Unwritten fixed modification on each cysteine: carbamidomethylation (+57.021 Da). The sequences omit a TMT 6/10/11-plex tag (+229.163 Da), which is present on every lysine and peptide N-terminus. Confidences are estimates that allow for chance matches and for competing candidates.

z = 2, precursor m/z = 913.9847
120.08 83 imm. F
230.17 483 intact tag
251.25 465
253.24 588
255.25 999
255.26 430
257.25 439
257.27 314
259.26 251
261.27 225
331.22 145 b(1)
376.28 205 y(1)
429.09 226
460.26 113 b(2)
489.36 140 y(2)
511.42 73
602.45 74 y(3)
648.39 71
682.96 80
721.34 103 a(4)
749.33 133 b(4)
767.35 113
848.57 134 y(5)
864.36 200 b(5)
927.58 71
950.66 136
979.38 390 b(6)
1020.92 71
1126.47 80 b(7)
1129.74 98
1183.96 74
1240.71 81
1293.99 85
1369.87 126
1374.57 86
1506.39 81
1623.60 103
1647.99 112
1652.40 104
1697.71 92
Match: TECEN(+0.98)DFVLIK
Certainty: 0.99
Modified residues: deamidation on N5
Formula: C75[13C]8H133N15[15N]2O26S
Calculated mass: 1825.9537 Da
Error: +0.6 ppm
Share of listed intensity explained: 29%
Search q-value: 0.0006
Organism: Cyprinodon variegatus

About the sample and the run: Sample source (organism): Cyprinodon variegatus. Protein cleavage by trypsin. MS used: LTQ Orbitrap Elite.